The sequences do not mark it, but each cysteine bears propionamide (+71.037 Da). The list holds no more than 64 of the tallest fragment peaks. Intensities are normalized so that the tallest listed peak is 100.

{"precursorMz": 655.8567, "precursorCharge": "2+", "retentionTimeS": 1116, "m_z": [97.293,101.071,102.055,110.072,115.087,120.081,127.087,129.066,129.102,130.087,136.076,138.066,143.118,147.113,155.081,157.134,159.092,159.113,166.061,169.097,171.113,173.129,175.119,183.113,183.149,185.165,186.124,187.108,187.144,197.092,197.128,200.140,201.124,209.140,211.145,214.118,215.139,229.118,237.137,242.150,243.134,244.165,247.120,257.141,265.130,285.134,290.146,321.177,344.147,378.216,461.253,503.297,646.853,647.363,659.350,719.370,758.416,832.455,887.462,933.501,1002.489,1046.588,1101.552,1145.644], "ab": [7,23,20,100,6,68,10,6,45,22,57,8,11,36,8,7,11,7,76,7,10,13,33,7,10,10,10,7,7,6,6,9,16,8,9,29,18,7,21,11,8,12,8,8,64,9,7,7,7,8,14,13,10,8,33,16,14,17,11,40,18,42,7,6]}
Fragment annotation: 175.119 y1 +R, 503.297 y4 +QVT, 719.370 y6 +TD, 832.455 y7 +L, 933.501 y8 +T, 1046.588 y9 +L, 166.061 b1 +[Formyl]-H, 265.130 b2 +V, 378.216 b3 +L, 247.120 b2-H2O, 461.253 b4-H2O, 138.066 a1, 237.137 a2, 646.853 prec-H2O^2, 173.129 internal VT-CO, 183.113 internal VT-H2O, 187.144 internal LT-CO, 197.128 internal LT-H2O, 201.124 internal VT, 215.139 internal LT, 101.071 imm Q, 110.072 imm H
Proposed sequence: [Formyl]-HVLTLTDQVTR, high, 85%
Mods: formylation on the N-terminus | Calculated mass: 1309.6990 Da | Intensity explained: 48% | Bonds covered: 7 of 10 | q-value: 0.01 | Source protein: Integrin beta-3 (ITGB3, P05106) | Protein positions: 218-228 | Protein's organism: Homo sapiens | Measured neutral mass: 1309.699 Da | Residues whose order the peaks leave open: T6-D7, Q8-T10

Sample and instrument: Origin (species): Homo sapiens. Experimental condition: material: cerebral thrombus; clinical group: acute ischemic stroke with large vessel occlusion; treatment: mechanical thrombectomy; extract: gel portion 130-40 kDa, in-gel tryptic digest. The protease here was trypsin. Spectra were acquired by HCD fragmentation; the instrument was Q Exactive.